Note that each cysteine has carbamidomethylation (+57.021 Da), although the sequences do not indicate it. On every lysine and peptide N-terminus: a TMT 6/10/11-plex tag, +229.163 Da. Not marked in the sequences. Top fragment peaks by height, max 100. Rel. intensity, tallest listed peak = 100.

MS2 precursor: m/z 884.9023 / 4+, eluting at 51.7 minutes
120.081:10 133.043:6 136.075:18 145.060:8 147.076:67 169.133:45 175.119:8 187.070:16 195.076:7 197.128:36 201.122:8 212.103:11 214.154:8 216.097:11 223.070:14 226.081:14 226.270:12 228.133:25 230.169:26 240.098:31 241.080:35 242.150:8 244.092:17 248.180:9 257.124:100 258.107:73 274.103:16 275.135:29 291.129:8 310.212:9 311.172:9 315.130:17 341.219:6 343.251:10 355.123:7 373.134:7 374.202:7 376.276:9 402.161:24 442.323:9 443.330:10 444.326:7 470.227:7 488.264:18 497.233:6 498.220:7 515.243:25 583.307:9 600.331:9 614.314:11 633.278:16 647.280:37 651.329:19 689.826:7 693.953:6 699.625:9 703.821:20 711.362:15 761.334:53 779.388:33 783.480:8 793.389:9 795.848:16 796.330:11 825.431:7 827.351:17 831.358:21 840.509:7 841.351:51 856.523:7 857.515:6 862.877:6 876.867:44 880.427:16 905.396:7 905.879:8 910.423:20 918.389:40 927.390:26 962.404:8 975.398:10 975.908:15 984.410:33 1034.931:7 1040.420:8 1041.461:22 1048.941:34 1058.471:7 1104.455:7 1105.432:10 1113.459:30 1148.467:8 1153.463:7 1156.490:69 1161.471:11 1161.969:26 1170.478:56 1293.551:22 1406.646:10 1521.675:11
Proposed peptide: GNSYQMMDHLDCATNEENPVISGEQIVQQ - high
Formula: C143[13C]4H231N40[15N]O54S3
Error: -1.6 ppm
Cleavages seen: 19 of 28
Protein's organism: Homo sapiens
Residues whose order the peaks leave open: G1-S3, P19-I26
Interpreted peaks: 147.076 = y_1 | 275.135 = y_2 | 374.202 = y_3 | 488.264 = b_3 | 651.329 = b_4 | 779.388 = b_5 | 910.423 = b_6 | 1041.461 = b_7 | 1156.490 = b_8 | 1293.551 = b_9 | 647.280 = b_9++ | 1406.646 = b_10 | 703.821 = b_10++ | 1521.675 = b_11 | 761.334 = b_11++ | 841.351 = b_12++ | 876.867 = b_13++ | 927.390 = b_14++ | 984.410 = b_15++ | 1048.941 = b_16++ | 1113.459 = b_17++ | 1170.478 = b_18++ | 257.124 = y_2-H2O | 258.107 = y_2-NH3 | 918.389 = b_14-H2O++ | 975.398 = b_15-H2O++ | 975.908 = b_15-NH3++ | 1040.420 = b_16-NH3++ | 1104.455 = b_17-H2O++ | 1161.471 = b_18-H2O++ | 1161.969 = b_18-NH3++ | 145.060 = internal SG | 169.133 = internal PV-CO | 187.070 = internal GE | 197.128 = internal PV | 201.122 = internal IS | 212.103 = internal NP | 214.154 = internal QI-CO | 216.097 = internal TN | 226.081 = internal NE-H2O | 228.133 = internal VQ | 242.150 = internal QI | 244.092 = internal NE | 274.103 = internal SGE | 310.212 = internal PVI | 311.172 = internal NPV | 315.130 = internal GEQ | 341.219 = internal QIV | 355.123 = internal NEE-H2O | 373.134 = internal NEE | 402.161 = internal SGEQ | 583.307 = internal PVISGE | 133.043 = immonium C(cam) | 136.075 = immonium Y | 230.169 = intact tag

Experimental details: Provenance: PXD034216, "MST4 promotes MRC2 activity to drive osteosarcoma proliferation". Taxonomy: Homo sapiens. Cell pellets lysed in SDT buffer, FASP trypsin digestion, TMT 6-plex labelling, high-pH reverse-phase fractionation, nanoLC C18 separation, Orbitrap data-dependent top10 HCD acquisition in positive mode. Sample conditions: strain: SaOS-2; material: osteosarcoma cells; tmt mix: MST4 overexpression and empty vector control, three replicates each. Digestion was done with trypsin. Mass spectrometer: Orbitrap Fusion. Fragmentation method: HCD.